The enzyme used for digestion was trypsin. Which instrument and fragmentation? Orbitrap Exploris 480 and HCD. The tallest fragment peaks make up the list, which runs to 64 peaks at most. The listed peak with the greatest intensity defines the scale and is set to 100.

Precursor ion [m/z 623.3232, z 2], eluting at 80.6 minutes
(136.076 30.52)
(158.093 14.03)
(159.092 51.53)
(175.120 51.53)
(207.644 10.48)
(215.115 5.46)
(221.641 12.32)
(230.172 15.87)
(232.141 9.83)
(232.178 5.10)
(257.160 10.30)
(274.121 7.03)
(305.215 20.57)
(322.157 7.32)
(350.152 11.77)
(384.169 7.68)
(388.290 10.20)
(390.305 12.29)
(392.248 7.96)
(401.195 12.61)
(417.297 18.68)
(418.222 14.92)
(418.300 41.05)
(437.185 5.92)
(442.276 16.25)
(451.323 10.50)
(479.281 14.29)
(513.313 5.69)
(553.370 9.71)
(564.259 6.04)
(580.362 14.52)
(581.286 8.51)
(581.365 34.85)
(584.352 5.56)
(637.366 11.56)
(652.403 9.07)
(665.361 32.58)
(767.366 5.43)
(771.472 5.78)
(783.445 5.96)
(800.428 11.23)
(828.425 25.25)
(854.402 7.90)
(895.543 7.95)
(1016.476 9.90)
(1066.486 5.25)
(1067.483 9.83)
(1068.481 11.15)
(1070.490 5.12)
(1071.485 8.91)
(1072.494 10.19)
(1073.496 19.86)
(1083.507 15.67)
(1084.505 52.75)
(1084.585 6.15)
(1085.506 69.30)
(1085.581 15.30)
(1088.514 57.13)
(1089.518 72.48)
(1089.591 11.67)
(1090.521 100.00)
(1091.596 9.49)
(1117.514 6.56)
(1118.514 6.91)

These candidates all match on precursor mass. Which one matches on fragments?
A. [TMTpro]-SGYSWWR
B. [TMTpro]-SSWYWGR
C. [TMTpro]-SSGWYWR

Answer: B
Matched b and y ion counts: 3 for A, 10 for B and 5 for C.

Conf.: 0.99
Peak identities: 136.076 is immonium Y, 158.093 is y1-NH3, 159.092 is immonium W, 175.120 is y1, 215.115 is y2-NH3, 232.141 is y2, 305.215 is whole tag, 392.248 is b1, 401.195 is y3-NH3, 418.222 is y3, 437.185 is int. SWY, 479.281 is b2, 564.259 is y4-NH3, 581.286 is y4, 637.366 is a3, 665.361 is b3, 767.366 is y5, 800.428 is a4, 828.425 is b4, 854.402 is y6